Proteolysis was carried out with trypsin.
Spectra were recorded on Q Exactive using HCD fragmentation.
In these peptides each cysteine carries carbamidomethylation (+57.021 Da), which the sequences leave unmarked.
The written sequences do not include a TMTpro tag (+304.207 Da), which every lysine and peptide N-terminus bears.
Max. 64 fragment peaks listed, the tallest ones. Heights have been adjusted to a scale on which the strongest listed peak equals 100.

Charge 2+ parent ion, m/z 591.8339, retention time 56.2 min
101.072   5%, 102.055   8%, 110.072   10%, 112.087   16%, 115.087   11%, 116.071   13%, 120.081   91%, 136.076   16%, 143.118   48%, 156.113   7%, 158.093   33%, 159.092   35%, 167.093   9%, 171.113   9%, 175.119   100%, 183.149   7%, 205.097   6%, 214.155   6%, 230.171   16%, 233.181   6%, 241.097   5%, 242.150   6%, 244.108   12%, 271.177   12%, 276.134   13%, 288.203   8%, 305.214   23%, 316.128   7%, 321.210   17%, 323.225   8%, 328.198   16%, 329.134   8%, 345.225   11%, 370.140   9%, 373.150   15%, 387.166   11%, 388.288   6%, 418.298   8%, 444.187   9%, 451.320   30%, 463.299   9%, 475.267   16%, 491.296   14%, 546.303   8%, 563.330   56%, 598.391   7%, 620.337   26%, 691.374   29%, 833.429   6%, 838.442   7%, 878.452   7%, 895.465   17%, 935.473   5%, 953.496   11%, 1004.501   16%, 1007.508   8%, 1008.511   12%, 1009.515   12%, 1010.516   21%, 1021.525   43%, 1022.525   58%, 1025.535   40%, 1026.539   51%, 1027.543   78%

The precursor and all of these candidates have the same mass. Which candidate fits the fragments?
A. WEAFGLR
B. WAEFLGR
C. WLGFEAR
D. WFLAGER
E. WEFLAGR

A, namely WEAFGLR. Tally of matched b and y ions: 9 for A, 5 for B, 2 for C, 2 for D and 4 for E.

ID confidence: 99%
Ion assignments:
102.055 → immonium E
112.087 → immonium R-NH3
120.081 → immonium F
158.093 → y1-NH3
159.092 → immonium W
175.119 → y1
271.177 → y2-NH3
276.134 → internal AFG
288.203 → y2
305.214 → intact tag
328.198 → y3-NH3
345.225 → y3
463.299 → a1
475.267 → y4-NH3
491.296 → b1
546.303 → y5-NH3
563.330 → y5
620.337 → b2
691.374 → b3
838.442 → b4
895.465 → b5